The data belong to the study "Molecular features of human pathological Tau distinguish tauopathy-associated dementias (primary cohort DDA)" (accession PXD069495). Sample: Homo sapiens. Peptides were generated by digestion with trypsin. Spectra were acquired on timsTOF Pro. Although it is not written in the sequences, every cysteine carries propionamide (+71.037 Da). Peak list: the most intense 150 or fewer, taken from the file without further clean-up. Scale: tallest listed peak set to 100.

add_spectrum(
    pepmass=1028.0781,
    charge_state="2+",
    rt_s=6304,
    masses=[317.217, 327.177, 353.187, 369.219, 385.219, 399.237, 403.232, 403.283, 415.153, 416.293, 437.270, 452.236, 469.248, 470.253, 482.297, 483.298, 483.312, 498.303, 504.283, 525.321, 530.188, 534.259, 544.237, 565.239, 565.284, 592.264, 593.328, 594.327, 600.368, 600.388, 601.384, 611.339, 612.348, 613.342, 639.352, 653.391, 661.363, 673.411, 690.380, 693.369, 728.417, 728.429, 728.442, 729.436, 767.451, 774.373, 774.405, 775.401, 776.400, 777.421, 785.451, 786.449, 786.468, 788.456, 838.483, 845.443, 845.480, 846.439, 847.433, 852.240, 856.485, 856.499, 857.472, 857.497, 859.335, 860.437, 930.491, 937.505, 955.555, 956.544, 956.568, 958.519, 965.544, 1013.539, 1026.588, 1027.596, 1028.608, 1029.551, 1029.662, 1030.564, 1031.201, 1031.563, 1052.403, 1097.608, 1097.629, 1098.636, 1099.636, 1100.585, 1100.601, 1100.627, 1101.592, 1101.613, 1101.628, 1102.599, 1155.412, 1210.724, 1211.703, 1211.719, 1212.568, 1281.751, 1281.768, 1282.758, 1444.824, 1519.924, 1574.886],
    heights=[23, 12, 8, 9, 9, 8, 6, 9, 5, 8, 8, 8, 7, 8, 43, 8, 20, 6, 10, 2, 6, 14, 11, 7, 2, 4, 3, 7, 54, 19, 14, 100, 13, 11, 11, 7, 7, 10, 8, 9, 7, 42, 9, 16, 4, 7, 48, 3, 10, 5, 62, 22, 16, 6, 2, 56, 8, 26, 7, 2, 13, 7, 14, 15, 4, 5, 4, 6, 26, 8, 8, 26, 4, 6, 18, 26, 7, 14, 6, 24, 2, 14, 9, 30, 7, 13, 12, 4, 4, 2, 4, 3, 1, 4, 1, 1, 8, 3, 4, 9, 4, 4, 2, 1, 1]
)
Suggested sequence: (fo)-LVQIEYALAAVAGGAPSVGIK, probability 0.90
Mods: formylation on the N-terminus | Monoisotopic mass: 2054.1412 Da | Intensity explained: 51% | Taxon: Homo sapiens | Precursor neutral mass: 2054.142 Da | Order not fixed by the main ion series: L1-Q3, G14-A15, P16-S17, G19-K21
Fragment assignments:
317.22	y(3)
416.29	y(4)
600.37	y(6)
728.43	y(8)
785.45	y(9)
856.49	y(10)
955.56	y(11)
1097.63	y(13)
1210.72	y(14)
1281.75	y(15)
1444.82	y(16)
369.22	b(3)
482.30	b(4)
611.34	b(5)
774.41	b(6)
845.44	b(7)
958.52	b(8)
1100.60	b(10)
653.39	y(7)-H2O
767.45	y(9)-H2O
838.48	y(10)-H2O
593.33	b(5)-H2O
534.26	internal QIEY
483.30	b(4) 13C
612.35	b(5) 13C
729.44	y(8) 13C
775.40	b(6) 13C
786.45	y(9) 13C
846.44	b(7) 13C
1101.61	b(10) 13C
1282.76	y(15) 13C